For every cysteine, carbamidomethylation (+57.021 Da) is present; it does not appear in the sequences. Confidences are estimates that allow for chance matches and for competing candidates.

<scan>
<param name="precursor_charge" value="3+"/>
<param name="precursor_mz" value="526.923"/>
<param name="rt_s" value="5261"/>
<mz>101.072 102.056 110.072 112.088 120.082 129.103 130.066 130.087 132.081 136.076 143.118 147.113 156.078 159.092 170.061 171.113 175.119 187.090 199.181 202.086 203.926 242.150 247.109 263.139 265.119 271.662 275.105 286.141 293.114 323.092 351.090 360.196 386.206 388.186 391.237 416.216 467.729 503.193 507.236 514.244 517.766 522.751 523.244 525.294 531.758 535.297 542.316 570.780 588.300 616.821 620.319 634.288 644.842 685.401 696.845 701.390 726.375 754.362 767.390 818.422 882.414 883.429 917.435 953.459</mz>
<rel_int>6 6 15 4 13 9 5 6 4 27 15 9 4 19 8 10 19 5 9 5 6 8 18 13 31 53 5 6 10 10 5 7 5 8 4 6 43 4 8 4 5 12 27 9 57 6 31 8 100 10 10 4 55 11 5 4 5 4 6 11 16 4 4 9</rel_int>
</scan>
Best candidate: WCYGNNVLRPGDK, probability 90%
Modified residues: only the fixed ones; Calculated mass: 1577.7409 Da; Matched intensity: 13%; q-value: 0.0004; Source protein: Obscurin (OBSCN, Q5VST9); Organism: Homo sapiens; Observed mass: 1577.747 Da; Order not shown by the fragments: G4-V7, L8-R9, P10-D12
Matched peaks:
- imm Y, 136.076
- imm W, 159.092
- y6, 685.401
- y11 2+, 616.821
- y1-H2O, 129.103
- y1, 147.113
- y4, 416.216
- y1-NH3, 130.087
- y10 2+, 535.297
- y12 2+, 696.845
- imm R-NH3, 112.088

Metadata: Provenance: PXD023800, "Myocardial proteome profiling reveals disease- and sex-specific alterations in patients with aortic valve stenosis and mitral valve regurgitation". The material is from Homo sapiens. Sample conditions: run type: pooled QC; method: Q Exactive HF-X, label-free data-dependent acquisition, unfractionated. Digestion was done with trypsin. Fragmentation mode: HCD.